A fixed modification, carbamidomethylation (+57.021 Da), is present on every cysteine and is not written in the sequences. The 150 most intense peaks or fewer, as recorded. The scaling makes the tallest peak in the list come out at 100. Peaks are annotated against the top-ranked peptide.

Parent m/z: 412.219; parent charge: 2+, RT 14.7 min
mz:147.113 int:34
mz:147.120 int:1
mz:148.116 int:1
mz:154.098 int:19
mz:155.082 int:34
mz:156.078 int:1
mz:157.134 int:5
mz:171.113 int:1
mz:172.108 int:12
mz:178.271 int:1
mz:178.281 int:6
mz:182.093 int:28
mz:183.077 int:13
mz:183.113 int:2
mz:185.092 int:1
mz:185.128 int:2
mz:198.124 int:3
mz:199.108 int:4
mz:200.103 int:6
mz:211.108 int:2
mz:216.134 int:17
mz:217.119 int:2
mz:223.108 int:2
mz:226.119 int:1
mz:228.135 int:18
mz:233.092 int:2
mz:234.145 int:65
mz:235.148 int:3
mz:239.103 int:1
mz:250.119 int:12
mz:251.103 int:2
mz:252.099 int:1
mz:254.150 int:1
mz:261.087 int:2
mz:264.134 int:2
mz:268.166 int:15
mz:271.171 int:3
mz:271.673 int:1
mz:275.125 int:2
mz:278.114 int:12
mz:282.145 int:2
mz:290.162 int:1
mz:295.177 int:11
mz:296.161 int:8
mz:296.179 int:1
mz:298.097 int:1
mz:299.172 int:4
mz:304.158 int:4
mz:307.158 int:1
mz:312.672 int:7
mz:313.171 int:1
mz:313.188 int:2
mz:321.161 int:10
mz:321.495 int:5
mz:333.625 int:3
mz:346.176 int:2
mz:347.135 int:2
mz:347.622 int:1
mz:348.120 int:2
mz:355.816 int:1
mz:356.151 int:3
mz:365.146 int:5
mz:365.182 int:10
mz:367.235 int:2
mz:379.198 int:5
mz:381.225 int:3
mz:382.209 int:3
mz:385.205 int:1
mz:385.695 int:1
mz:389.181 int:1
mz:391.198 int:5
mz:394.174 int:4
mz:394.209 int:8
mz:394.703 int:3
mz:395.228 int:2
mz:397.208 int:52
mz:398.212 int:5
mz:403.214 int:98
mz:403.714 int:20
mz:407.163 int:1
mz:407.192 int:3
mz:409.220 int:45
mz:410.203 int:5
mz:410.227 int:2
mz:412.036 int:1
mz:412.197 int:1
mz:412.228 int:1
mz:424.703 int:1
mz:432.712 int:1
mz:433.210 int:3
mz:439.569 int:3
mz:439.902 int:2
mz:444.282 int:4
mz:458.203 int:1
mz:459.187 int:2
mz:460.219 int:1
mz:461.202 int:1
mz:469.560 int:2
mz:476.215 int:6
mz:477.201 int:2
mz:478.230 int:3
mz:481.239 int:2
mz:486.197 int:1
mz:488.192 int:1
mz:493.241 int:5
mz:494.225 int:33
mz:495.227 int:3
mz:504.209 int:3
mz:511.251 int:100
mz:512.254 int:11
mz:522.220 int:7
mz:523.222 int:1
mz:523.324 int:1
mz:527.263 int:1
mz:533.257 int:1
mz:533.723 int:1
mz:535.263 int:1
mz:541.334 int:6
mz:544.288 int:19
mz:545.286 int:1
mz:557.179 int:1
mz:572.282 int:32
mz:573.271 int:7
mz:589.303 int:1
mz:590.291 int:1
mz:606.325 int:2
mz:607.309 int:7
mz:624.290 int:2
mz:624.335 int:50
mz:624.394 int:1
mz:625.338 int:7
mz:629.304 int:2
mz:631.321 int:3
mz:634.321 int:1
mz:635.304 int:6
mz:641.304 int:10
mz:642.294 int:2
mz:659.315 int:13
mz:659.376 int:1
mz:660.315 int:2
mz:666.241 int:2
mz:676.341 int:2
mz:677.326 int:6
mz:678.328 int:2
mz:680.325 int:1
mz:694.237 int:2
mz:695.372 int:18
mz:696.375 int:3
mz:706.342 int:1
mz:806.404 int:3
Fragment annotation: 147.113 = y_1 +K, 234.145 = y_2 +S, 397.208 = y_3 +Y, 511.251 = y_4 +N, 624.335 = y_5 +I, 312.672 = y_5²⁺, 695.372 = y_6 +A, 200.103 = b_2 +QA, 313.188 = b_3 +I, 590.291 = b_5 +NY, 677.326 = b_6 +S, 216.134 = y_2-H2O, 217.119 = y_2-NH3, 379.198 = y_3-H2O, 493.241 = y_4-H2O, 494.225 = y_4-NH3, 606.325 = y_5-H2O, 607.309 = y_5-NH3, 304.158 = y_5-NH3²⁺, 182.093 = b_2-H2O, 183.077 = b_2-NH3, 295.177 = b_3-H2O, 296.161 = b_3-NH3, 409.220 = b_4-H2O, 410.203 = b_4-NH3, 572.282 = b_5-H2O, 573.271 = b_5-NH3, 659.315 = b_6-H2O, 172.108 = a_2, 403.214 = precursor-H2O²⁺, 157.134 = int(AI-CO), 185.128 = int(AI), 223.108 = int(YS-CO), 228.135 = int(IN), 233.092 = int(YS-H2O), 250.119 = int(NY-CO), 251.103 = int(YS), 278.114 = int(NY), 299.172 = int(AIN), 347.135 = int(NYS-H2O), 365.146 = int(NYS), 391.198 = int(INY), 478.230 = int(INYS), 148.116 = y_1 isotope, 235.148 = y_2 isotope, 296.179 = b_3-H2O isotope, 313.171 = y_5²⁺ isotope, 398.212 = y_3 isotope, 403.714 = precursor-H2O²⁺ isotope, 410.227 = b_4-H2O isotope, 495.227 = y_4-NH3 isotope, 512.254 = y_4 isotope, 625.338 = y_5 isotope, 660.315 = b_6-H2O isotope, 678.328 = b_6 isotope, 696.375 = y_6 isotope
Best match: QAINYSK - firm
PTMs: none | Formula: C36H58N10O12 | Theoretical neutral mass: 822.4236 Da | Matched intensity: 73% | Source protein: E3 SUMO-protein ligase ZNF451 (ZNF451, Q9Y4E5) | Organism: Homo sapiens | Precursor neutral mass: 822.423 Da
Probable co-eluting peptide: SGDHCHPPSIK [z=3] - 444.282 = y_4, 541.334 = y_5, 557.179 = b_5, 694.237 = b_6

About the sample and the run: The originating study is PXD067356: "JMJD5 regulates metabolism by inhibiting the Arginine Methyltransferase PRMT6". Species in the dataset: Homo sapiens and Mus musculus. Experimental condition: genotype: JMJD5 wild type. The proteins were cleaved with trypsin. Data were collected with HCD fragmentation on Orbitrap Fusion Lumos.